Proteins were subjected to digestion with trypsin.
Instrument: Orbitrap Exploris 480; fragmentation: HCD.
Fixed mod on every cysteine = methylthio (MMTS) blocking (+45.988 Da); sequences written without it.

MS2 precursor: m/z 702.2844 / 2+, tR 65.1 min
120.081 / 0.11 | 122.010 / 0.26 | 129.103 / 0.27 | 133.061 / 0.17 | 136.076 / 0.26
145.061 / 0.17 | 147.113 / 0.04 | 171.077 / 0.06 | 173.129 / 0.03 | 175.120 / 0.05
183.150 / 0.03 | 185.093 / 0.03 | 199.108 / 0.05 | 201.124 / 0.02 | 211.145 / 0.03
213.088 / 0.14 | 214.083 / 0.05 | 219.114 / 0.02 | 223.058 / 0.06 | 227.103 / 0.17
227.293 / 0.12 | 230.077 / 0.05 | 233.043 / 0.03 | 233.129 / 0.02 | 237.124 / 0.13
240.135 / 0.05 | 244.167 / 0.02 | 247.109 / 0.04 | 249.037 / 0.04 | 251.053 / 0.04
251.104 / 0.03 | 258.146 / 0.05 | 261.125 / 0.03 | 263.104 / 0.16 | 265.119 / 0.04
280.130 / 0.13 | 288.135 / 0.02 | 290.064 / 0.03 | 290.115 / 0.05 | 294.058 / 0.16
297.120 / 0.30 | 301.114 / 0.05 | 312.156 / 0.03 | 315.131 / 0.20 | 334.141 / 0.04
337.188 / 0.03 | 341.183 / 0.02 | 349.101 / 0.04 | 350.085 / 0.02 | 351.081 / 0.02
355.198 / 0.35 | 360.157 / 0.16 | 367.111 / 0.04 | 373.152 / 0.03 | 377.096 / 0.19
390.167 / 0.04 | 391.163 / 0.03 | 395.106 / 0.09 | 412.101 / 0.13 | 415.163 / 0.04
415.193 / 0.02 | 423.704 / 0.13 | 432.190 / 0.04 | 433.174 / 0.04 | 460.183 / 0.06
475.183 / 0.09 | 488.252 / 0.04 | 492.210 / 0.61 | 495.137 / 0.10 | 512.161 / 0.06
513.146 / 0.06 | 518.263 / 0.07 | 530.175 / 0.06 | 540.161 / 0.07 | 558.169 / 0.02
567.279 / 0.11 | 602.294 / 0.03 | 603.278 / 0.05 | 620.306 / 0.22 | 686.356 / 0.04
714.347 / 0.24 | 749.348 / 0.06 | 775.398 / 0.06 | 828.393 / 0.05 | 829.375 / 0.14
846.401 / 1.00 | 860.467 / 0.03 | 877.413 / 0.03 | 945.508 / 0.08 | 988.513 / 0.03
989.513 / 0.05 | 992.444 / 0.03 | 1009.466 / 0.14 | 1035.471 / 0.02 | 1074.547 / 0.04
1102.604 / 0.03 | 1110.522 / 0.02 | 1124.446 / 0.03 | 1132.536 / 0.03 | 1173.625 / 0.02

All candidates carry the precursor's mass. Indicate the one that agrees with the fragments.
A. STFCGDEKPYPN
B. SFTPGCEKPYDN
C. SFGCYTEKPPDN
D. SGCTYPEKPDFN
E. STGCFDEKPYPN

D, that is, SGCTYPEKPDFN. Matched fragment ions of the b and y series: 1 for A, 1 for B, 1 for C, 14 for D and 3 for E.

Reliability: 99%
Matched peaks:
imm(F): 120.081
y1: 133.061
imm(Y): 136.076
b2: 145.061
PD-CO internal: 185.093
PE-CO internal: 199.108
PD internal: 213.088
CT-CO internal: 223.058
PE internal: 227.103
CT-H2O internal: 233.043
YP-CO internal: 233.129
TY-CO internal: 237.124
EK-H2O internal: 240.135
TY-H2O internal: 247.109
CT internal: 251.053
EK internal: 258.146
YP internal: 261.125
y2-NH3: 263.104
TY internal: 265.119
y2: 280.130
b3: 294.058
PEK-H2O internal: 337.188
KPD internal: 341.183
PEK internal: 355.198
PDF internal: 360.157
a4: 367.111
b4-H2O: 377.096
YPE internal: 390.167
b4: 395.106
y7-NH3++: 415.193
y7++: 423.704
y4-NH3: 475.183
KPDF internal: 488.252
y4: 492.210
YPEK internal: 518.263
a5: 530.175
b5-H2O: 540.161
b5: 558.169
PEKPD internal: 567.279
y5-H2O: 602.294
y5-NH3: 603.278
y5: 620.306
PEKPDF internal: 714.347
y6: 749.348
y7-H2O: 828.393
y7-NH3: 829.375
y7: 846.401
y8-NH3: 992.444
y8: 1009.466
y9: 1110.522
b10: 1124.446